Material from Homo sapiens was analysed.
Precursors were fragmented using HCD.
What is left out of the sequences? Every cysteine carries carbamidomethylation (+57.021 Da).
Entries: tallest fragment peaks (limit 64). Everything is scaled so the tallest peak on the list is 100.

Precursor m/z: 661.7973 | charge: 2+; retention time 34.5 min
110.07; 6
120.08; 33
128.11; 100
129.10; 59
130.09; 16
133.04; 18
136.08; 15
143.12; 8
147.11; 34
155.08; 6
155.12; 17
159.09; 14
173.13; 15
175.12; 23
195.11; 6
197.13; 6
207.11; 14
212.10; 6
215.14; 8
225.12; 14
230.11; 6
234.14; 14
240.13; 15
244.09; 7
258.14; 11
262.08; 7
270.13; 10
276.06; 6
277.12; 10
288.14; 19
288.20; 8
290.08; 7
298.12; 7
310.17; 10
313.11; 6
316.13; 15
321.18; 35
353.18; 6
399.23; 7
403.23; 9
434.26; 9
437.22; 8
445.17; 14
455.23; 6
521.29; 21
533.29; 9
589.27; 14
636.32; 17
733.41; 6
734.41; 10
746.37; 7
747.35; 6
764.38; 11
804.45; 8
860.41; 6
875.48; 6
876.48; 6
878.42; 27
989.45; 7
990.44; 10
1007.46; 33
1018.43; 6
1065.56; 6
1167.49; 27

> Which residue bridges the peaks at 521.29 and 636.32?
Measured gap 115.03 versus residue mass 115.03: a match to aspartate (D).

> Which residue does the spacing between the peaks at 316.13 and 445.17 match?
Gap of 129.04 observed, consistent with residue mass 129.04 for glutamate (E).

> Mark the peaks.
147.11 is y1, 234.14 is y2, 321.18 is y3, 434.26 is y4, 521.29 is y5, 636.32 is y6, 764.38 is y7, 878.42 is y8, 1007.46 is y9, 1167.49 is y10, 316.13 is b2, 445.17 is b3, 129.10 is y1-18, 130.09 is y1-17, 746.37 is y7-18, 747.35 is y7-17, 860.41 is y8-18, 989.45 is y9-18, 990.44 is y9-17, 298.12 is b2-18, 128.11 is a1, 288.14 is a2, 244.09 is internal-EN, 262.08 is internal-CE-28, 290.08 is internal-CE, 133.04 is Imm-C(cam)

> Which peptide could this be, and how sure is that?
(ac)-ICENQDSISSK
Certainty: 0.99

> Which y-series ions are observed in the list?
y1, y2, y3, y4, y5, y6, y7, y8, y9 and y10.